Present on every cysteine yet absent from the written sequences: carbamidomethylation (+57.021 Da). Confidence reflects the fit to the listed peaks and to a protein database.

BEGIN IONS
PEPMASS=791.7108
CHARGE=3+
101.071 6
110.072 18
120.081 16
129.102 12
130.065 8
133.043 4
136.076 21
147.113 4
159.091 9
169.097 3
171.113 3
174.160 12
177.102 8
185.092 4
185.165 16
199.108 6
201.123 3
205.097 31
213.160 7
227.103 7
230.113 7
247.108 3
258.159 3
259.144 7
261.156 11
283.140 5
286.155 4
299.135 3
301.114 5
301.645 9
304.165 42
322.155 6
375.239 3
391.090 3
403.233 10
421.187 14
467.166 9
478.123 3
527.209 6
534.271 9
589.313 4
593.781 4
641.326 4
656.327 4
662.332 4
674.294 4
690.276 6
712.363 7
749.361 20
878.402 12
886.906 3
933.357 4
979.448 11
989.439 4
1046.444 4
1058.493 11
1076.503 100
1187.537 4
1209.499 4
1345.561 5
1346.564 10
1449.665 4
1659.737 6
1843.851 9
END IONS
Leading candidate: GFVVWYTAGSTQPTESQICGGK
Conf.: almost certain
Competing matches: none in contention
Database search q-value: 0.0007; Stretches of unproven order: G1-F2, Y6-A8, G9-Q12
What each peak is: 101.071: immonium Q, 120.081: immonium F, 129.102: y1-H2O, 133.043: immonium C(cam), 136.076: immonium Y, 147.113: y1, 159.091: immonium W, 171.113: PT-CO internal, 177.102: a2, 199.108: PT internal, 205.097: b2, 230.113: TQ internal, 261.156: y3, 286.155: b3-H2O, 304.165: b3, 375.239: a4, 403.233: b4, 421.187: y4, 534.271: y5, 589.313: b5, 593.781: y11-H2O^2, 656.327: PTESQI internal, 662.332: y6, 749.361: y7, 878.402: y8, 979.448: y9, 1058.493: y10-H2O, 1076.503: y10, 1187.537: y11-NH3, 1449.665: y14

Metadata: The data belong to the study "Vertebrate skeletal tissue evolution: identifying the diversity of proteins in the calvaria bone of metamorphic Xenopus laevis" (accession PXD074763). The sample material stems from Xenopus laevis. Experimental condition: material: calvaria bone (frontoparietal); time: stage NF60 (metamorphic tadpole). The peptides result from digestion with trypsin. Measured on Q Exactive HF-X. Processing: isotope clusters collapsed and converted to charge 1; other peaks left as measured.